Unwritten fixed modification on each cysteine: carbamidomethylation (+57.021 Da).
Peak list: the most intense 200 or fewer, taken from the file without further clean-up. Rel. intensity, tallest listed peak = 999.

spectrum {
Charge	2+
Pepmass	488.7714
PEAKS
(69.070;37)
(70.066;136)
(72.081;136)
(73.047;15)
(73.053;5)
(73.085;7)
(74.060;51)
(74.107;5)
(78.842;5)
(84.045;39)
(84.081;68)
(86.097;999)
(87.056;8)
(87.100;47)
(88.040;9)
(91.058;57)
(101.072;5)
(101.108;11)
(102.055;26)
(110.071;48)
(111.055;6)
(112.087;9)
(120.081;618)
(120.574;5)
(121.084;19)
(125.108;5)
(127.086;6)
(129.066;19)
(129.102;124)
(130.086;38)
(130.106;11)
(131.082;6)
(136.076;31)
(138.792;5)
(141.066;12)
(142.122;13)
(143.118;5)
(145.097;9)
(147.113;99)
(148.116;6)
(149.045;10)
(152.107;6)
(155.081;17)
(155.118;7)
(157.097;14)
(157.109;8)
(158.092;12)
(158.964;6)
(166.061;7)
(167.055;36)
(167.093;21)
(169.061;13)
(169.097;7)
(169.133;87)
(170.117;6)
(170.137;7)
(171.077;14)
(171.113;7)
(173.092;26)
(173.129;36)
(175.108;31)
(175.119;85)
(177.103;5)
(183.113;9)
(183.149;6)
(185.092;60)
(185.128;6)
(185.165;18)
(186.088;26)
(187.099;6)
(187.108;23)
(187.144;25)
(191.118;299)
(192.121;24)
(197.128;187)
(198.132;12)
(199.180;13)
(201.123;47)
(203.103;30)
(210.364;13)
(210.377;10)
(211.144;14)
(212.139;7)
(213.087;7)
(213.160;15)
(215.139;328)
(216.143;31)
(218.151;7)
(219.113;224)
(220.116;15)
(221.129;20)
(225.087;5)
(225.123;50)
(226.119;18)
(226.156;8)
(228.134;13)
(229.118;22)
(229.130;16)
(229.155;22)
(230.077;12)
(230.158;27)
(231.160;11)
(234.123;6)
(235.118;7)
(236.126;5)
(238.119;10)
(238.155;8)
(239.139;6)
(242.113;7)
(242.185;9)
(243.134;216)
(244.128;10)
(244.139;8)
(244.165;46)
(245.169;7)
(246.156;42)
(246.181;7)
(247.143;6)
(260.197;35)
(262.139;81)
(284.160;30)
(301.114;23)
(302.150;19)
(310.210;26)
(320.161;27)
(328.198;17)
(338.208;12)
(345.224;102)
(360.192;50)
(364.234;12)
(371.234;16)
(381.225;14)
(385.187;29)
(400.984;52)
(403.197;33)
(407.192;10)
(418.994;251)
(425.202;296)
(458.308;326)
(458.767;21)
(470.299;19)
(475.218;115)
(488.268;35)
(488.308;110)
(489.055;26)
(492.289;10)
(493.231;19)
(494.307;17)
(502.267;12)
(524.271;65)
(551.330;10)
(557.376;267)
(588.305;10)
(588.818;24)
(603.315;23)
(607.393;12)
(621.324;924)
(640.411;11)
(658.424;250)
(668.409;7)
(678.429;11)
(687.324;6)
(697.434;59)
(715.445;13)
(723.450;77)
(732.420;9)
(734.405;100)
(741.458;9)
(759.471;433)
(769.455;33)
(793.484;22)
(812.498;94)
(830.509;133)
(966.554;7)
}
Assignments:
70.066: imm. P
72.081: imm. V
73.085: imm. V M+1
84.045: imm. E-H2O
84.081: imm. K-NH3
86.097: imm. L/I
87.100: imm. L/I M+1
88.040: imm. D
101.108: imm. K
102.055: a(1)
129.102: y(1)-H2O
130.086: y(1)-NH3
130.106: y(1)-H2O M+1
136.076: imm. Y
147.113: y(1)
148.116: y(1) M+1
215.139: a(2)
216.143: a(2) M+1
225.123: b(2)-H2O
243.134: b(2)
244.128: y(2)-H2O
244.139: b(2) M+1
262.139: y(2)
310.210: internal IPV
338.208: b(3)-H2O
360.192: internal PVY
407.192: y(3)-H2O
425.202: y(3)
475.218: internal PVYD
524.271: y(4)
603.315: y(5)-H2O
621.324: y(5)
734.405: y(6)
Peptide candidates:
1. EIIPVYDK (firm)
Mods: none; Formula: C46H73N9O14; Calculated monoisotopic mass: 975.5277 Da; Precursor mass error: +0.6 ppm; Intensity explained: 42%; Backbone bonds with an ion: 6 of 7; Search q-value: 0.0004; Measured neutral mass: 975.528 Da; Order not fixed by the main ion series: E1-I2

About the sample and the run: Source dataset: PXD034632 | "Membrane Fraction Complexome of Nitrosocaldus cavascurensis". Sample source (organism): Candidatus Nitrosocaldus cavascurensis. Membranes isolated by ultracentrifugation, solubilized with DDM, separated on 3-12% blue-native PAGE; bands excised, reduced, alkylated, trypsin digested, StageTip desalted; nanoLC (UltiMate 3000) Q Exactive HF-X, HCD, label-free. Sample details: material: cell membrane fraction; medium: freshwater medium with 1 mM ammonium chloride and 1 mM pyruvate; setting: bioreactor batch culture at 68 °C, pH 7.0; extract: n-dodecyl-beta-D-maltoside solubilized membrane proteins, blue-native PAGE gel bands. Proteolytic enzyme: trypsin. Processing: isotope clusters collapsed and converted to charge 1; other peaks left as measured.